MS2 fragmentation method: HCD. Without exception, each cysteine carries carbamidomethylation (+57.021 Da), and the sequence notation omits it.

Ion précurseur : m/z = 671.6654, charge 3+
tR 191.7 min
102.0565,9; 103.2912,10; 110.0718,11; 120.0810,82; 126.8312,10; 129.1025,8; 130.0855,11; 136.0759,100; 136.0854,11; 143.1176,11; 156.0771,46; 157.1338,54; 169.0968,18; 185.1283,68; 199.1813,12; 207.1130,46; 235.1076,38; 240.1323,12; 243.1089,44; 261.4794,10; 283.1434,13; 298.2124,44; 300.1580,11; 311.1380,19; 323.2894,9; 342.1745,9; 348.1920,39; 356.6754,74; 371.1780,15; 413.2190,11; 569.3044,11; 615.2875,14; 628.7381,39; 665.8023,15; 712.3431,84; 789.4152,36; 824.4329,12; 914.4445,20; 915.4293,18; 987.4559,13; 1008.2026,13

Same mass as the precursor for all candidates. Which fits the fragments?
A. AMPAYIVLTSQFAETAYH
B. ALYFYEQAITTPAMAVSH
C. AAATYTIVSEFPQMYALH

Option B, ALYFYEQAITTPAMAVSH. Per candidate, the matched b and y ions number 2 for A, 12 for B and 1 for C.

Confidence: 0.99
Peak annotations: imm E 102.0565 | imm H 110.0718 | imm F 120.0810 | imm Y 136.0759 | y1 156.0771 | a2 157.1338 | internal-PA 169.0968 | b2 185.1283 | y4^2 207.1130 | y2 243.1089 | internal-YF-CO 283.1434 | internal-TTP 300.1580 | internal-YF 311.1380 | y3 342.1745 | b3 348.1920 | y7^2 356.6754 | internal-PAMA 371.1780 | y4 413.2190 | y6 615.2875 | y7 712.3431 | y9 914.4445 | b7 915.4293